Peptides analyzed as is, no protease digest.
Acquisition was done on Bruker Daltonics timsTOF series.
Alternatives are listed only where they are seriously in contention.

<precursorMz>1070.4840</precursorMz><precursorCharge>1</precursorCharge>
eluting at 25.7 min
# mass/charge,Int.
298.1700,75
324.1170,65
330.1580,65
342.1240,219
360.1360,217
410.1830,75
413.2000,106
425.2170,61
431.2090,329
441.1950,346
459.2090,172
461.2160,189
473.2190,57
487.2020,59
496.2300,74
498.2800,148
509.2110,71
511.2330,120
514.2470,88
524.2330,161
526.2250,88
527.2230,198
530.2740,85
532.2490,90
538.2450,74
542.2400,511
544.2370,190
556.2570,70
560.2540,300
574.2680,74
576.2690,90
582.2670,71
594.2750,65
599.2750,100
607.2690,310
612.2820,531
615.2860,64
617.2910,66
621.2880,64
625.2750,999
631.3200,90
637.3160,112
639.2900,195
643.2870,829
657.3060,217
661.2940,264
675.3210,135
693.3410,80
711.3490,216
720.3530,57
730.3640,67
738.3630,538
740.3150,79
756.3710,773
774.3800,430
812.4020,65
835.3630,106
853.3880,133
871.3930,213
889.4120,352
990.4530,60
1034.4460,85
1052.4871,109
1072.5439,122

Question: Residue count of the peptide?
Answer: Number of residues: 9.

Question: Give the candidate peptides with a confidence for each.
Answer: EETVTTLDY, probability 99%

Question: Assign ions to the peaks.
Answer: int. ETV (330.1580), b3 (360.1360), y3 (410.1830), a4 (431.2090), b4-H2O (441.1950), b4 (459.2090), y4 (511.2330), a5 (532.2490), b5-H2O (542.2400), b5 (560.2540), y5-H2O (594.2750), y5 (612.2820), b6-H2O (643.2870), b6 (661.2940), y6-H2O (693.3410), y6 (711.3490), b7-H2O (756.3710), b7 (774.3800), y7 (812.4020), b8-H2O (871.3930), b8 (889.4120), precursor-H2O (1052.4871)

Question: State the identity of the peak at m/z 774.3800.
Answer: m/z 774.3800 represents b7, namely the first 7 residues (EETVTTL), charge 1+.

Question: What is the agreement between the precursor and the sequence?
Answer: Compared with the calculated m/z (1070.4888), the error amounts to -4.5 ppm.